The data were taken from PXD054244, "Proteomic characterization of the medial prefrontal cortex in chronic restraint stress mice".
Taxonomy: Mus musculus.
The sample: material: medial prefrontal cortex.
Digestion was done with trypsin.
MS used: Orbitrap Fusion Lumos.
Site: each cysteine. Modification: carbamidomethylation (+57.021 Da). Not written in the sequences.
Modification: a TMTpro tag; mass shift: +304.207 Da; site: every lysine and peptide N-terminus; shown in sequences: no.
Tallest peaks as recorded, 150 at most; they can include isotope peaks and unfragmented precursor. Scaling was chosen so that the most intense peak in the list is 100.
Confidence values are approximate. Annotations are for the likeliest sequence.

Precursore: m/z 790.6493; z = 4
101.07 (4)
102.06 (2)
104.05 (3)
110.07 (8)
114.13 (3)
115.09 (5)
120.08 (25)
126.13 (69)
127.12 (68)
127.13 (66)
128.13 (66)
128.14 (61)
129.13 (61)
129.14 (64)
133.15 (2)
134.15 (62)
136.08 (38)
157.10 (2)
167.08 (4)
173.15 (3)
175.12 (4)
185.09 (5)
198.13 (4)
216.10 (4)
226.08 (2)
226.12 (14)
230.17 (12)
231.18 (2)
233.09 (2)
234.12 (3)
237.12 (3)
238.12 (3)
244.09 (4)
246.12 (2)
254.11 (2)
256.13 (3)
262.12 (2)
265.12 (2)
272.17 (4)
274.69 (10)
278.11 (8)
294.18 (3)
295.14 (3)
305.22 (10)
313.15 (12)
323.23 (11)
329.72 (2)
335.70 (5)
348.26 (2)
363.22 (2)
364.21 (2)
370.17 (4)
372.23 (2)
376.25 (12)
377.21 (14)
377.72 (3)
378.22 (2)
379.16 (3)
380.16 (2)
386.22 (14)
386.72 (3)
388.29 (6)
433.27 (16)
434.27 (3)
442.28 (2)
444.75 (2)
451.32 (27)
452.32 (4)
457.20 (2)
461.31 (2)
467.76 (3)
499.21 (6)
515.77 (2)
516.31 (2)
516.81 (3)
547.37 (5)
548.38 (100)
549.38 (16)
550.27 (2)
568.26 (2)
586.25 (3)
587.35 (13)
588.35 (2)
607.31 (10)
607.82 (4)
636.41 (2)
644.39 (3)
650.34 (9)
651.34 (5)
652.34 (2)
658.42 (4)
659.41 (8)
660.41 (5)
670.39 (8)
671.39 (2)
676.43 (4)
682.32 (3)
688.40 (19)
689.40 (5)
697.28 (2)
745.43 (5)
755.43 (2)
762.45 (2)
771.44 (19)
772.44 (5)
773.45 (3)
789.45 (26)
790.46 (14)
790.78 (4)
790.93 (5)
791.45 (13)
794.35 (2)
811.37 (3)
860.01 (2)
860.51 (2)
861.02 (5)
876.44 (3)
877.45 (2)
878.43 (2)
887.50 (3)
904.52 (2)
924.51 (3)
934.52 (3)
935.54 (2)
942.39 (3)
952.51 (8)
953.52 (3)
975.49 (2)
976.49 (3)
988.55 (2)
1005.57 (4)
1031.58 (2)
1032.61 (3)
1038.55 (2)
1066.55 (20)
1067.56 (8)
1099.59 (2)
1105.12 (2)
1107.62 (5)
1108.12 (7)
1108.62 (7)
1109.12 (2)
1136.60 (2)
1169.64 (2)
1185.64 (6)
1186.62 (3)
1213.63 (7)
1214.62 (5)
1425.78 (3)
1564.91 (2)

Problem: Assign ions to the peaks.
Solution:
y1 +K	451.32
y2 +P	548.38
y2++	274.69
y3 +Q	676.43
y5 +NN	904.52
y6 +T	1005.57
y7 +M	1136.60
b1 +A	376.25
b2 +G	433.27
b4 +PG	587.35
b5 +T	688.40
b7 +TY	952.51
b8 +N	1066.55
b9 +F	1213.63
y3-H2O	658.42
y3-NH3	659.41
y5-NH3	887.50
y6-NH3	988.55
b5-H2O	670.39
b6-H2O	771.44
a1	348.26
a7	924.51
a8	1038.55
int SP-CO	157.10
int SP-H2O	167.08
int SP	185.09
int PQ-CO	198.13
int QS	216.10
int NE-H2O	226.08
int PQ	226.12
int MT	233.09
int NF-CO	234.12
int TY-CO	237.12
int PGT-H2O	238.12
int NE	244.09
int PGT	256.13
int NF	262.12
int TY	265.12
int YN	278.11
int PQS-H2O	295.14
int PQS	313.15
int PSAN	370.17
int TYN	379.16
int PSANE	499.21
immonium Q	101.07
immonium E	102.06
immonium M	104.05
immonium F	120.08
immonium Y	136.08
intact tag	305.22
reporter ion	126.13
reporter ion	127.12
reporter ion	127.13
reporter ion	128.13
reporter ion	128.14
reporter ion	129.13
reporter ion	129.14
reporter ion	133.15
reporter ion	134.15
y1 iso1	452.32
y2 iso1	549.38
b4 iso1	588.35
y3-NH3 iso1	660.41
b5-H2O iso1	671.39
b5 iso1	689.40
b6-H2O iso1	772.44
b7 iso1	953.52
b8 iso1	1067.56
b9 iso1	1214.62

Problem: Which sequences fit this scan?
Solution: AGPGTTYNFPQSPSANEMTNNQPK
ID confidence: 0.99

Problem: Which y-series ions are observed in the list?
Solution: y1, y2, y3, y5, y6 and y7.

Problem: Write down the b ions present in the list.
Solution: b1, b2, b4, b5, b7, b8 and b9.